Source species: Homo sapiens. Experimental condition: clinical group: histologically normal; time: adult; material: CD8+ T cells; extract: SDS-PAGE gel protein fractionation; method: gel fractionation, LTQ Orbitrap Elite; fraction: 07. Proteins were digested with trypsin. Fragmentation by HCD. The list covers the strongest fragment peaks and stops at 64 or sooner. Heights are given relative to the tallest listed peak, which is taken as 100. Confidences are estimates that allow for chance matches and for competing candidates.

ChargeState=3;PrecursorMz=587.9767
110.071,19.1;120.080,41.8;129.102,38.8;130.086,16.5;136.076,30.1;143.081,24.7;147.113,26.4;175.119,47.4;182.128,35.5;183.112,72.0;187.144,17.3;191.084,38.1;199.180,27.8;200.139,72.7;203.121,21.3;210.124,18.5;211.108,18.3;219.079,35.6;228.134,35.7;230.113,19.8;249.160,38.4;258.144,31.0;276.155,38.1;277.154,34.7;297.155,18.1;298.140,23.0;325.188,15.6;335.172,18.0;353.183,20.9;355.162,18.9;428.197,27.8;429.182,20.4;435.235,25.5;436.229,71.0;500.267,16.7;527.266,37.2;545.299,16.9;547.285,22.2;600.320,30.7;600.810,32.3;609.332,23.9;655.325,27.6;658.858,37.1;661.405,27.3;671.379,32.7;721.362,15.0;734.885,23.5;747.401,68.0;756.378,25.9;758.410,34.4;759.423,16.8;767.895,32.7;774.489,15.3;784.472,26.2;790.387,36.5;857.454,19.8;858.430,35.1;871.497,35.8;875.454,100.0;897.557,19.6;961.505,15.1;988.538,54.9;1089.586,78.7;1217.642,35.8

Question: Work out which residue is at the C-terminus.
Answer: Lysine, written K.

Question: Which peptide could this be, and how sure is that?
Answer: QVSMVQTLQSLRDEK
Certainty: confident

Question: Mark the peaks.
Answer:
875.454: y7
1089.586: y9
200.139: a2
747.401: y6
988.538: y8
129.102: y1-H2O
276.155: y2
191.084: internal SM-CO
527.266: b5-H2O
658.858: y11²⁺
1217.642: y10
228.134: b2
219.079: internal SM
858.430: y7-NH3
767.895: y13²⁺
600.810: y10-NH3²⁺
258.144: y2-H2O
600.320: y10-H2O²⁺
428.197: b4-H2O
655.325: b6-H2O
147.113: y1
756.378: b7-H2O
609.332: y10²⁺
734.885: b13-H2O²⁺
298.140: b3-NH3
547.285: y4
429.182: b4-NH3
857.454: y7-H2O
230.113: internal QT
210.124: b2-H2O
211.108: b2-NH3
297.155: b3-H2O
545.299: y9²⁺
130.086: y1-NH3

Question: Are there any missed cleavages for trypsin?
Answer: The enzyme failed to cut after R12, giving a count of 1.

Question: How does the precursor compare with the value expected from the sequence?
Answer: From the calculated m/z, 587.9770, an error of -0.5 ppm follows.